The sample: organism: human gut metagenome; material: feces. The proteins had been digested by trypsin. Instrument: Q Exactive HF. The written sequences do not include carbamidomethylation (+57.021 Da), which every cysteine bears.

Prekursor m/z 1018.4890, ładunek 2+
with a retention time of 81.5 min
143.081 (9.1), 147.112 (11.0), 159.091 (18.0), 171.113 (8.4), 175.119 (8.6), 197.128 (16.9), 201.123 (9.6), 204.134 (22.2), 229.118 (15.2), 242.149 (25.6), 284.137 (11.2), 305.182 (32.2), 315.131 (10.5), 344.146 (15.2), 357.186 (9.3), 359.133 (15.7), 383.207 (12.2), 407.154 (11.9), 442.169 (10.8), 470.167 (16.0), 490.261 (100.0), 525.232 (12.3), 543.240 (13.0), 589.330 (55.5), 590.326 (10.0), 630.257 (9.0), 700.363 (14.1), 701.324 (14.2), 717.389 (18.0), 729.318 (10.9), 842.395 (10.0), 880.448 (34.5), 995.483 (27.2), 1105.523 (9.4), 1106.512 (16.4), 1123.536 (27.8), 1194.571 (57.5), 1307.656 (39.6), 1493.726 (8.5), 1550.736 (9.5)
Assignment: AAVEN(deam)GWLAQDYQVGQTGK 95%
Formula: C89H134N24O31
Mass error: -0.6 ppm
Matched intensity: 86%
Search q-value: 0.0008
Order not fixed by the main ion series: E4-G6, G15-Q16
Assigned peaks:
  147.112 y1
  204.134 y2
  305.182 y3
  490.261 y5
  589.330 y6
  717.389 y7
  880.448 y8
  995.483 y9
  1123.536 y10
  1194.571 y11
  1307.656 y12
  1493.726 y13
  143.081 b2
  242.149 b3
  543.240 b6
  729.318 b7
  842.395 b8
  700.363 y7-NH3
  1105.523 y10-H2O
  1106.512 y10-NH3
  525.232 b6-H2O
  701.324 a7
  171.113 AV internal
  201.123 VE-CO internal
  229.118 VE internal
  315.131 AQD internal
  344.146 VEN(deam) internal
  359.133 N(deam)GW internal
  407.154 QDY internal
  159.091 W immonium